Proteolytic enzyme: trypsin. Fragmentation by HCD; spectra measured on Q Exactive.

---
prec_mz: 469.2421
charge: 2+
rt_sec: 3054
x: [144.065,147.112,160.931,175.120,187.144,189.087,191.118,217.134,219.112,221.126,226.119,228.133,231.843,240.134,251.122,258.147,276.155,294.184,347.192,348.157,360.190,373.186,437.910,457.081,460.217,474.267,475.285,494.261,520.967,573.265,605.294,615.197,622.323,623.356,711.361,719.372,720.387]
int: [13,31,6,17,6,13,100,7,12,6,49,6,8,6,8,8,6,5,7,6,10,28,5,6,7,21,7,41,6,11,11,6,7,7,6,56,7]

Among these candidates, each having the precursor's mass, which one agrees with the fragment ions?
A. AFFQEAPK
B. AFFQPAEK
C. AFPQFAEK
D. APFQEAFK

C fits best. Matched b and y fragment ions: 4 for A, 6 for B, 8 for C and 5 for D.

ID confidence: confident, 99%
Peaks accounted for:
- 191.118: a2
- 719.372: y6
- 226.119: PQ internal
- 494.261: y4
- 147.112: y1
- 373.186: FPQ internal
- 219.112: b2
- 573.265: PQFAE internal
- 605.294: y5-NH3
- 360.190: y6++
- 258.147: y2-H2O
- 622.323: y5
- 347.192: y3
- 348.157: FAE internal
- 276.155: y2